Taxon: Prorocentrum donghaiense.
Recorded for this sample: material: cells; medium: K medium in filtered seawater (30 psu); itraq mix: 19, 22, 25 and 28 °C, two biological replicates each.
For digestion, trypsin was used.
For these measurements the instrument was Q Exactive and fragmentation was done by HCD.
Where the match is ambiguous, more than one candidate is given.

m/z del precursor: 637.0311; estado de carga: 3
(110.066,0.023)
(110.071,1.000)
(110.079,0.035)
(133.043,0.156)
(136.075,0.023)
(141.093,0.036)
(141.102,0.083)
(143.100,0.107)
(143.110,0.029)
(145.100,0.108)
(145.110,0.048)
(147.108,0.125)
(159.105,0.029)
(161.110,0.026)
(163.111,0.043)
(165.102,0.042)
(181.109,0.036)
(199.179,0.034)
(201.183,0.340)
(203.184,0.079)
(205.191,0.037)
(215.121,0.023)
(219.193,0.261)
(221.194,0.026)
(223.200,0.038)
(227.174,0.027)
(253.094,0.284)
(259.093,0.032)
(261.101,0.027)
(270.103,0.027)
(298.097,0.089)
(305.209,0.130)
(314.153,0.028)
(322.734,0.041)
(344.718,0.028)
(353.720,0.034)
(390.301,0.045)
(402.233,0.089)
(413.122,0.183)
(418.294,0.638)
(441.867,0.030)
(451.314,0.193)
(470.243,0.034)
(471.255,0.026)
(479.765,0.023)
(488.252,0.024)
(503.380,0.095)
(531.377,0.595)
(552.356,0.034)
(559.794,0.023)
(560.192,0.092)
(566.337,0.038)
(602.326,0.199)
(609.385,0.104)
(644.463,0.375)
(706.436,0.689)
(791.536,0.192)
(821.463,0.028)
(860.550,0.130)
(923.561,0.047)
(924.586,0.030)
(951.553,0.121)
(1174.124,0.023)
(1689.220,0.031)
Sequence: [+304.2054]-LIIFC[+57.0215]HDPGTK[+304.2054] (about even); alternatively [+304.2054]-LLIFC[+57.0215]HDPGTK[+304.2054] (about even)
Leucine and isoleucine cannot be told apart here.
Fragment matches, taking the likeliest candidate:
  110.071 H immonium
  133.043 C(cam) immonium
  199.179 internal II-CO
  227.174 internal II
  253.094 internal HD
  270.103 internal C[+57.0215]H-CO
  298.097 internal C[+57.0215]H
  305.209 intact tag
  344.718 y4-H2O^2
  353.720 y4^2
  390.301 a1
  402.233 y5-H2O^2
  413.122 internal C[+57.0215]HD
  418.294 b1
  451.314 y1
  471.255 y6-NH3^2
  479.765 y6^2
  503.380 a2
  531.377 b2
  552.356 y2
  560.192 internal FC[+57.0215]HD
  602.326 b7^2
  609.385 y3
  644.463 b3
  706.436 y4
  791.536 b4
  821.463 y5
  923.561 a5
  951.553 b5